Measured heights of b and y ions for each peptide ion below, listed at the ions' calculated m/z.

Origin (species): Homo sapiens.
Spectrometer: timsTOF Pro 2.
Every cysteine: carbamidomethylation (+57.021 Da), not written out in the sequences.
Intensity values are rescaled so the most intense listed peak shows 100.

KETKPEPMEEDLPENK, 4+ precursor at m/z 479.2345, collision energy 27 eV
258.145	66	b2
261.156	62	y2
357.195	67	b6^2+
390.198	46	y3
405.721	61	b7^2+
471.242	100	b8^2+
487.251	42	y4
487.287	67	b4
535.763	83	b9^2+
600.284	93	b10^2+
600.335	54	y5
601.274	49	y10^2+
657.798	81	b11^2+
713.383	69	b6
810.436	61	b7
844.405	38	y7
941.476	41	b8
1314.588	33	b11

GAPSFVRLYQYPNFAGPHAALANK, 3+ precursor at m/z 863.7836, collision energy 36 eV
439.746	73	y9^2+
445.277	34	y4
496.272	100	b9^2+
516.314	96	y5
548.799	79	y11^2+
560.301	29	b10^2+
641.833	86	b11^2+
654.346	74	y13^2+
715.389	17	b7
724.410	38	y7
735.878	52	y14^2+
820.915	8	b14^2+
821.463	38	y8
828.473	59	b8
878.484	85	y9
881.439	64	y16^2+
949.521	24	y10
1065.566	57	y19^2+
1096.590	13	y11
1119.595	21	b10
1129.579	58	b21^2+
1165.097	73	b22^2+
1182.616	34	y21^2+
1210.633	36	y12
1282.658	51	b11
1307.686	13	y13

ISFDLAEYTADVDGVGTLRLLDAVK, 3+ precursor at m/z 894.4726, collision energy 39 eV
317.218	51	y3
463.219	59	b4
576.303	99	b5
647.340	67	b6
678.896	54	y13^2+
785.944	56	y15^2+
821.462	53	y16^2+
871.986	62	y17^2+
953.518	100	y18^2+
1018.039	47	y19^2+
1040.494	28	b9
1053.557	79	y20^2+
1110.099	69	y21^2+
1167.613	70	y22^2+
1226.558	32	b11
1241.147	32	y23^2+
1284.663	47	y24^2+
1440.653	36	b13

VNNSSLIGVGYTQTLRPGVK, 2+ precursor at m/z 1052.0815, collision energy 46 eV
400.255	100	y4
556.357	51	y5
615.310	69	b6
728.394	70	b7
785.415	18	b8
884.484	62	b9
999.595	19	y9
1104.568	20	b11
1162.658	35	y10
1219.679	33	y11
1375.769	43	y13
1488.853	35	y14

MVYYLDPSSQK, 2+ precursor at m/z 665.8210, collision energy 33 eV
231.116	28	b2
275.171	35	y2
362.203	26	y3
394.180	47	b3
449.235	28	y4
546.288	100	y5
557.243	34	b4
661.315	42	y6
670.327	15	b5
774.399	94	y7
785.354	30	b6
937.463	32	y8
1100.526	69	y9
1199.594	32	y10

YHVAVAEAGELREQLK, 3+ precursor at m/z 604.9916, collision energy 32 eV
301.130	53	b2
471.235	51	b4
486.777	72	y8^2+
517.298	40	y4
570.303	40	b5
586.817	71	y10^2+
622.336	62	y11^2+
641.341	51	b6
671.870	27	y12^2+
707.388	89	y13^2+
713.360	33	b13^2+
756.923	55	y14^2+
777.389	45	b14^2+
786.483	100	y6
972.547	36	y8
1043.584	15	y9
1243.664	27	y11
1342.733	52	y12

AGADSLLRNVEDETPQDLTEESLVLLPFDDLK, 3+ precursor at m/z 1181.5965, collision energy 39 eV
490.251	60	y4
515.246	28	b6
734.372	76	y6
736.355	100	b14^2+
847.456	75	y7
848.910	42	b16^2+
906.424	79	b17^2+
960.540	46	y8
1013.490	47	b19^2+
1036.544	44	y18^2+
1059.609	53	y9
1078.011	48	b20^2+
1087.067	54	y19^2+
1186.048	43	b22^2+
1241.612	27	b12
1242.590	54	b23^2+
1259.725	67	y11
1292.125	53	b24^2+
1348.667	51	b25^2+
1370.655	20	b13
1388.767	20	y12
1405.209	78	b26^2+
1584.783	12	b29^2+
1698.838	38	b31^2+

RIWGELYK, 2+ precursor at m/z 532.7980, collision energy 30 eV
310.176	78	y2
423.260	28	y3
456.272	64	b3
513.293	66	b4
552.303	20	y4
609.324	35	y5
642.336	100	b5
755.420	100	b6
795.404	58	y6
908.488	55	y7
918.483	55	b7

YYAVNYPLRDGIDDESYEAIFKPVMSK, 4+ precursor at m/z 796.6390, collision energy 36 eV
234.145	43	y2
327.134	100	b2
365.185	45	y3
398.171	77	b3
464.254	24	y4
475.281	31	y8^2+
497.239	7	b4
510.799	47	y9^2+
561.307	38	y5
575.320	46	y10^2+
611.282	23	b5
656.820	19	b11^2+
656.852	70	y11^2+
689.401	30	y6
700.368	37	y12^2+
774.346	24	b6
836.470	54	y7
871.398	33	b7
879.916	48	y15^2+
949.554	25	y8
964.969	37	y17^2+
984.483	17	b8
1020.591	4	y9
1022.483	14	y18^2+
1082.479	49	b18^2+
1149.634	12	y10
1174.540	28	b20^2+
1205.602	19	y21^2+
1287.133	30	y22^2+
1312.632	14	b11
1344.155	18	y23^2+
1393.689	21	y24^2+
1399.729	14	y12

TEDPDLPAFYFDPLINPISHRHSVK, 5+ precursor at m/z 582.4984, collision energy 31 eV
246.181	59	y2
346.124	39	b3
443.177	19	b4
482.278	53	y8^2+
530.804	100	y9^2+
558.204	78	b5
587.826	43	y10^2+
644.368	24	y11^2+
671.288	48	b6
749.436	64	y13^2+
763.432	27	y6
768.341	19	b7
839.378	58	b8
850.464	16	y7
880.484	42	y15^2+
962.015	52	y16^2+
963.548	20	y8
986.447	36	b9
1060.601	45	y9
1071.068	42	y18^2+
1149.510	32	b10
1174.644	28	y10